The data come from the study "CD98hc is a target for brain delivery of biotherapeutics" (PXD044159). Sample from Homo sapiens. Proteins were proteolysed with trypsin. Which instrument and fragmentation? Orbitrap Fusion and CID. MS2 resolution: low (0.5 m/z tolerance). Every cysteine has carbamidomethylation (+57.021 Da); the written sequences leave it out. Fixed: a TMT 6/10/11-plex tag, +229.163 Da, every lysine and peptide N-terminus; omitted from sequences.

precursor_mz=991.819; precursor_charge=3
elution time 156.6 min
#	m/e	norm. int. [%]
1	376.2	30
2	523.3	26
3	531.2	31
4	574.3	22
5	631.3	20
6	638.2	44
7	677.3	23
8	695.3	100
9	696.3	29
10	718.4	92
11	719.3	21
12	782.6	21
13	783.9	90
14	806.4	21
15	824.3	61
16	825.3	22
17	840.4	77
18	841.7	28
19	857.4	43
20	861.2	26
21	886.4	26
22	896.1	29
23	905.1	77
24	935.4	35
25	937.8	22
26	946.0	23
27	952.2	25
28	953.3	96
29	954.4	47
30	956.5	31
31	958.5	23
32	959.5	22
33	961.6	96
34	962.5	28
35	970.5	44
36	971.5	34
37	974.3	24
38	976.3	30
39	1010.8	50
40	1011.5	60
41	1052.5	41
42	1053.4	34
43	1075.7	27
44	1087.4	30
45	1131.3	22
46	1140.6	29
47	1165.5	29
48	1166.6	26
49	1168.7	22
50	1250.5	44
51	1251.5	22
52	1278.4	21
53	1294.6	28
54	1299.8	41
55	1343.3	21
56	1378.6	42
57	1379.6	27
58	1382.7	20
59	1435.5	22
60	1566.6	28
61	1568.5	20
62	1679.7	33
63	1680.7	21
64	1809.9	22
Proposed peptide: SVDPTQTEYQGMIEIVEEGDM(+15.99)K
Chance of being right: 99%
Mods: oxidation on M21
Molecular formula: C121[13C]8H207N27[15N]2O46S2
Theoretical neutral mass: 2972.4401 Da
Bonds covered: 17 of 21
Precursor neutral mass: 2972.435 Da
Residues the ladder does not order: S1-D3, P4-Q6
Assignments: y1 (376.2), y2 (523.3), b3 (531.2), y3 (638.2), y4-H2O (677.3), y4 (695.3), y4 isotope (696.3), b11(2+) (718.4), b12(2+) (783.9), y5-H2O (806.4), y5 (824.3), y5 isotope (825.3), b13(2+) (840.4), b6 (857.4), b14-H2O(2+) (896.1), b14(2+) (905.1), y6 (953.3), y6 isotope (954.4), b7 (958.5), b15(2+) (961.6), b16(2+) (1010.8), y7 (1052.5), y7 isotope (1053.4), b17(2+) (1075.7), b8 (1087.4), y8 (1165.5), y8 isotope (1166.6), b19(2+) (1168.7), b9 (1250.5), b9 isotope (1251.5), y9 (1294.6), b21(2+) (1299.8), b10 (1378.6), b10 isotope (1379.6), b11 (1435.5), b12 (1566.6), b13 (1679.7), b13 isotope (1680.7)